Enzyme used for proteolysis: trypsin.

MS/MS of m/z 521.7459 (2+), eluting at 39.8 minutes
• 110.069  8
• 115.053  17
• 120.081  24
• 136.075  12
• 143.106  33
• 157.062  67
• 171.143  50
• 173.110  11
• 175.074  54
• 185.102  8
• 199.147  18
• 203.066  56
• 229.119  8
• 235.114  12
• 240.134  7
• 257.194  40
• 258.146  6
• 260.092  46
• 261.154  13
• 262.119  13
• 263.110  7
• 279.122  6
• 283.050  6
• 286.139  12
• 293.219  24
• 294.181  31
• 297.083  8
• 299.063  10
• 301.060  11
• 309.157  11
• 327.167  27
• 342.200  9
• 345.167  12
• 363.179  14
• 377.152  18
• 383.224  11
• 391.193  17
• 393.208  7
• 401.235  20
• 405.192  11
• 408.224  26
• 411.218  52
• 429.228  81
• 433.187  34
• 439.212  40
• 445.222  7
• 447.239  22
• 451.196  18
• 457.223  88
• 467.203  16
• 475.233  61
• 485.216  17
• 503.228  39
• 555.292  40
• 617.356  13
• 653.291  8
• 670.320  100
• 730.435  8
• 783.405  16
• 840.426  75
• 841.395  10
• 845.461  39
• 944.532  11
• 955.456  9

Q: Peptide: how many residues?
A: Residues: 9.

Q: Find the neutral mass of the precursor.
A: Applying (m/z − 1.00728) × 2 yields 1041.477 Da.

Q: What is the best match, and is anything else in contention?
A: SN(+0.98)GLDFNFK (almost certain)

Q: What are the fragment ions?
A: y2 at 294.181 | y3 at 408.224 | y4 at 555.292 | y5 at 670.320 | y6 at 783.405 | y7 at 840.426 | y8 at 955.456 | b2 at 203.066 | y5-17 at 653.291 | a2 at 175.074 | int(N(+0.98)GL) at 286.139 | imm(F) at 120.081

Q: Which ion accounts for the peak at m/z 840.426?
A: m/z 840.426 corresponds to y7, i.e. the last 7 residues (GLDFNFK), charge 1+.

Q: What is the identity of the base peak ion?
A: Ion: y5. m/z: 670.320. Corresponds to the last 5 residues (DFNFK), charge 1+.